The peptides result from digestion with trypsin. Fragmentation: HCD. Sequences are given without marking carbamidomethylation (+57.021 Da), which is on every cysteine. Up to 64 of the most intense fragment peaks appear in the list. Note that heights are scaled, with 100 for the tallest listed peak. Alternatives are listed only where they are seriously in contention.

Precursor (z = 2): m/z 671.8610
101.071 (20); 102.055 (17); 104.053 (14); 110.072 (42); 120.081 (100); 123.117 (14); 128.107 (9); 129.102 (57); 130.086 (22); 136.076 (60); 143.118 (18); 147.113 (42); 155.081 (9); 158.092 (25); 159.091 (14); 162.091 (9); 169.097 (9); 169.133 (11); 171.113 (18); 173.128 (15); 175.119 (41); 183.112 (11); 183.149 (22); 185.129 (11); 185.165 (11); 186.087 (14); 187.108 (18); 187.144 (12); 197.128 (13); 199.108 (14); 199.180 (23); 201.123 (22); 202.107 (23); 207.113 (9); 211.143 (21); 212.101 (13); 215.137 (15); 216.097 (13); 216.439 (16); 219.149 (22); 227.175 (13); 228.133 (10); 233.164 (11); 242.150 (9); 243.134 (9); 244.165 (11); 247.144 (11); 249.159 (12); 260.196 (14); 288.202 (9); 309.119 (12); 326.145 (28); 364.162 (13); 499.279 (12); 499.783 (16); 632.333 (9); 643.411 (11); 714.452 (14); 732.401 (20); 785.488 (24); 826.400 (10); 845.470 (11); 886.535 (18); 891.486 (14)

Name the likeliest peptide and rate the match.
1. [+26.0157]-QGNMTAALQAALK [strong, 90%]

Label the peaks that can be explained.
y1 147.113; y2 260.196; y6 643.411; y7 714.452; y8 785.488; y9 886.535; b1 155.081; b2 212.101; b3 326.145; y1-18 129.102; y1-17 130.086; b3-17 309.119; immonium Q 101.071; immonium M 104.053